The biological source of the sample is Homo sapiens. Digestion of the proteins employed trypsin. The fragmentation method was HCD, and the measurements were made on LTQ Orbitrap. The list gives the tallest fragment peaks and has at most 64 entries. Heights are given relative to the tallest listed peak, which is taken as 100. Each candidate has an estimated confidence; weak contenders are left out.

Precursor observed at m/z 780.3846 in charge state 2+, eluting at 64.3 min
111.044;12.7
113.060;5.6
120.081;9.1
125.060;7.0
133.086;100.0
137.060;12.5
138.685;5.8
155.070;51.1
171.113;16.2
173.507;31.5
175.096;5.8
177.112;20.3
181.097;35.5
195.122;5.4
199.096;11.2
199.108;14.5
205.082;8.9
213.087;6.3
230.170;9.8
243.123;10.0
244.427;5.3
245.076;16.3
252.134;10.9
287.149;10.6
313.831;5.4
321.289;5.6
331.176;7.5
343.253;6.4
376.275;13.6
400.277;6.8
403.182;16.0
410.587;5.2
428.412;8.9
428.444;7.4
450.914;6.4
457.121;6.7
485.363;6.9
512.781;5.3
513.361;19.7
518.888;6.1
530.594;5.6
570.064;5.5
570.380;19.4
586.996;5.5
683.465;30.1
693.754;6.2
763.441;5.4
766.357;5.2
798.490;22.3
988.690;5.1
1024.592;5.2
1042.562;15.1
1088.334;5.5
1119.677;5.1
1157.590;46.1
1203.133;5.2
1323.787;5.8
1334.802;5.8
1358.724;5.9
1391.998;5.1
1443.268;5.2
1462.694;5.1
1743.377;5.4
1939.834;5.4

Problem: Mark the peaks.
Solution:
  205.082 y2
  230.170 tag ion
  343.253 b1
  400.277 b2
  403.182 y4
  485.363 a3
  513.361 b3
  570.380 b4
  683.465 b5
  798.490 b6
  1042.562 b8
  1157.590 b9

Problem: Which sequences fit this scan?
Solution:
  [+229.1629]-LGLGIDEDDPTAD: secure

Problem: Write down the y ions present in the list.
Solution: y2 and y4.

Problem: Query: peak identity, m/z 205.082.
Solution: For m/z 205.082, the assignment is y2: the last 2 residues (AD), charge 1+.